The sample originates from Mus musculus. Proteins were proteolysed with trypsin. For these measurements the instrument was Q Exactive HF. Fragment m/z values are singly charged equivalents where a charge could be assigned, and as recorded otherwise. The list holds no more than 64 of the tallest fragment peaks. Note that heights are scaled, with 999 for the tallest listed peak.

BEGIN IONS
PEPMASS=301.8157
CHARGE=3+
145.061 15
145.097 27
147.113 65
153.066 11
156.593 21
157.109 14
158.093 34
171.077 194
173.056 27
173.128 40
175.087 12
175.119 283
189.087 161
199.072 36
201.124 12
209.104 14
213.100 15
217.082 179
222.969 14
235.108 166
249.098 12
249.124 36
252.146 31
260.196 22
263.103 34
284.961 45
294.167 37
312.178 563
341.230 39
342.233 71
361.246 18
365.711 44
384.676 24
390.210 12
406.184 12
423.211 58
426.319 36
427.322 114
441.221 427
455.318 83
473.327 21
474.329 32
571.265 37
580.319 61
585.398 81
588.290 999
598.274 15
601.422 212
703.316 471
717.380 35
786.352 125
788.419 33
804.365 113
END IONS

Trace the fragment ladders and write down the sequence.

Neutral precursor mass: 902.425 Da, from m/z 301.8157 at charge 3+.

The y ions, taken from the C-terminus, build up from water plus a proton (19.018):
y1 175.119: +156.101 = R
y2 312.178: +137.059 = H
y3 441.221: +129.043 = E
y4 588.290: +147.069 = F
y5 703.316: +115.026 = D
y6 804.365: +101.049 = T
The last y ion falls 99.07 short of MH+, which corresponds to V

Matched peptide: VTDFEHR. Calculated mass: 902.425 Da.

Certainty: secure
Matched peaks:
- y1, 175.119
- y2, 312.178
- y2++, 156.593
- y3, 441.221
- y4, 588.290
- y5, 703.316
- y6, 804.365
- b2, 201.124
- y1-H2O, 157.109
- y1-NH3, 158.093
- y2-H2O, 294.167
- y3-H2O, 423.211
- y4-NH3, 571.265
- y6-H2O, 786.352
- a2, 173.128
- internal TD-CO, 189.087
- internal TD-H2O, 199.072
- internal TD, 217.082
- internal DF-CO, 235.108
- internal DF, 263.103